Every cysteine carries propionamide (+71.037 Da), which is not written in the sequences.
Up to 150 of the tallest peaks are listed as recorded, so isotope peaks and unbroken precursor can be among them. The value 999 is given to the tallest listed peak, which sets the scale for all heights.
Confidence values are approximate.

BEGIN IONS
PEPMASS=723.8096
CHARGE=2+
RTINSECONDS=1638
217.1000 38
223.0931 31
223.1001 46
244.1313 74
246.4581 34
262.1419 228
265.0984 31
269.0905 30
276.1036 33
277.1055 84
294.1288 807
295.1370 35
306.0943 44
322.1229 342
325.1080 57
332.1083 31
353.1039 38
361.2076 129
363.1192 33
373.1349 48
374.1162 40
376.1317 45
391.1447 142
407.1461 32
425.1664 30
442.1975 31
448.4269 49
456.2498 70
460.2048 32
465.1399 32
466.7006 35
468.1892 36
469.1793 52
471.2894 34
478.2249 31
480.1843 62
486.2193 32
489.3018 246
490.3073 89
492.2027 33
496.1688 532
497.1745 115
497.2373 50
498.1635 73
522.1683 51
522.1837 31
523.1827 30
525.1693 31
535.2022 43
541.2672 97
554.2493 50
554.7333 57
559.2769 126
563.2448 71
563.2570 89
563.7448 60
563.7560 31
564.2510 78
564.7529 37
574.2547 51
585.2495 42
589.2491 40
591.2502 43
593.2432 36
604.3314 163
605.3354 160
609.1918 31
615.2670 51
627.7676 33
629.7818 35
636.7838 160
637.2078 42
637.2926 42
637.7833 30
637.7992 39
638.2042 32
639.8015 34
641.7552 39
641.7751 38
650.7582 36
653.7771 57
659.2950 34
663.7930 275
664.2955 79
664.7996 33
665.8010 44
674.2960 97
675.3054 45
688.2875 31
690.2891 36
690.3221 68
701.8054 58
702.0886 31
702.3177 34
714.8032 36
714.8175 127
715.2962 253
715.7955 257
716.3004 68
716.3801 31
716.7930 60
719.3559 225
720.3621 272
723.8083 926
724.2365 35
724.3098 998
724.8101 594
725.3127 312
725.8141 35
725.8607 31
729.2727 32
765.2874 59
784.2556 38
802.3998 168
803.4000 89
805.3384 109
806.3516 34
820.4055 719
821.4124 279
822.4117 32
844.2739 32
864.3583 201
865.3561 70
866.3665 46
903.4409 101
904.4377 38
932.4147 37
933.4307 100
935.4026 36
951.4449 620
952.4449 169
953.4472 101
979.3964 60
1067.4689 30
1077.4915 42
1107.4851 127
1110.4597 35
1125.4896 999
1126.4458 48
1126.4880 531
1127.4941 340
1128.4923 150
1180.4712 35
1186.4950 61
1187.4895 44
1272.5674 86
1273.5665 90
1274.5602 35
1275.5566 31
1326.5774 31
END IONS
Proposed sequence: CFCMTDDKVDK - high
Mods: only the fixed ones; Molecular formula: C59H95N15O21S3; Error: +4.0 ppm; Share of listed intensity explained: 69%; Bond coverage: 10 of 10; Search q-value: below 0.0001; Residues the ladder does not order: none
Identified fragments: {"262.1419": "y2", "361.2076": "y3", "489.3018": "y4", "604.3314": "y5", "719.3559": "y6", "820.4055": "y7", "951.4449": "y8", "1125.4896": "y9", "563.2448": "y9^2", "1272.5674": "y10", "636.7838": "y10^2", "322.1229": "b2", "496.1688": "b3", "593.2432": "b9^2", "650.7582": "b10^2", "244.1313": "y2-H2O", "471.2894": "y4-H2O", "802.3998": "y7-H2O", "933.4307": "y8-H2O", "1107.4851": "y9-H2O", "554.2493": "y9-H2O^2", "554.7333": "y9-NH3^2", "609.1918": "b4-H2O", "535.2022": "b8-NH3^2", "641.7552": "b10-H2O^2", "294.1288": "a2", "714.8032": "precursor-H2O^2", "715.2962": "precursor-NH3^2", "723.8083": "precursor^2", "306.0943": "CM internal", "332.1083": "TDD internal", "460.2048": "TDDK internal", "522.1683": "CMTD internal", "490.3073": "y4 isotope", "497.1745": "b3 isotope", "563.7448": "y9^2 isotope", "564.2510": "y9^2 2nd isotope", "564.7529": "y9^2 3rd isotope", "715.7955": "precursor-NH3^2 isotope", "716.3004": "precursor-NH3^2 2nd isotope", "724.3098": "precursor^2 isotope", "724.8101": "precursor^2 2nd isotope", "725.3127": "precursor^2 3rd isotope", "803.4000": "y7-H2O isotope", "821.4124": "y7 isotope", "822.4117": "y7 2nd isotope", "952.4449": "y8 isotope", "953.4472": "y8 2nd isotope", "1126.4880": "y9 isotope", "1127.4941": "y9 2nd isotope", "1128.4923": "y9 3rd isotope", "1273.5665": "y10 isotope", "1274.5602": "y10 2nd isotope", "1275.5566": "y10 3rd isotope"}

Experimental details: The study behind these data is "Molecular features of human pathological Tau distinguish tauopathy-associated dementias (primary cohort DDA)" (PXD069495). Organism: Homo sapiens. Recorded for this sample: material: cerebral cortex; clinical group: Alzheimer disease; extract: sarkosyl-insoluble fraction. The protein sample was treated with trypsin for digestion. The instrument in this experiment was timsTOF Pro.